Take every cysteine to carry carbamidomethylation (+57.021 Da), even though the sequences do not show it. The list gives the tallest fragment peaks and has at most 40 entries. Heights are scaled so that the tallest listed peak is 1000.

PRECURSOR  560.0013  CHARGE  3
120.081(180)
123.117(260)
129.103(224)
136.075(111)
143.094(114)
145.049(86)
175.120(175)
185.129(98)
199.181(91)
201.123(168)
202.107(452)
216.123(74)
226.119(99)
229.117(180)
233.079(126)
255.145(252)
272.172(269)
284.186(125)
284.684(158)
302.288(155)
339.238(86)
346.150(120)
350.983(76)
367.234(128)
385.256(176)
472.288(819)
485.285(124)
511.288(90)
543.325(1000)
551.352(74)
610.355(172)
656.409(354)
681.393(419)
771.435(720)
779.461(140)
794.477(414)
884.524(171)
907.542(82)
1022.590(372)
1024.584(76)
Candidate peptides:
* DKPLGVALLDLASLPR	very high
Elemental formula: C76H132N20O22 | Calculated mass: 1676.9825 Da | Mass error: -0.3 ppm | Matched intensity: 69% | Cleavages seen: 11 of 15 | From protein: C2 domain-containing protein (Esi_0145_0021, D8LF91) | Residues: 129-144 | Species: Ectocarpus siliculosus | Neutral mass: 1676.982 Da | Residues the ladder does not order: D1-G5
Ions assigned: y1 (175.120), AL internal (185.129), SL internal (201.123), b2-H2O (226.119), LD internal (229.117), y2-NH3 (255.145), y2 (272.172), KPL internal (339.238), PLGV internal (367.234), y3 (385.256), y4 (472.288), b5 (511.288), y5 (543.325), PLGVAL internal (551.352), b6 (610.355), y6 (656.409), b7 (681.393), y7 (771.435), b8 (794.477), y8 (884.524), b10 (1022.590)

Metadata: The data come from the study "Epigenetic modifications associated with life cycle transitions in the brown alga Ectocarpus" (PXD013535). organism=Ectocarpus siliculosus. The sample: strain: Ec32; material: histones from isolated nuclei; extract: acid-extracted histones, SDS-PAGE gel band, protease digest. The proteins underwent trypsin digestion. Instrument: Q Exactive HF-X, HCD.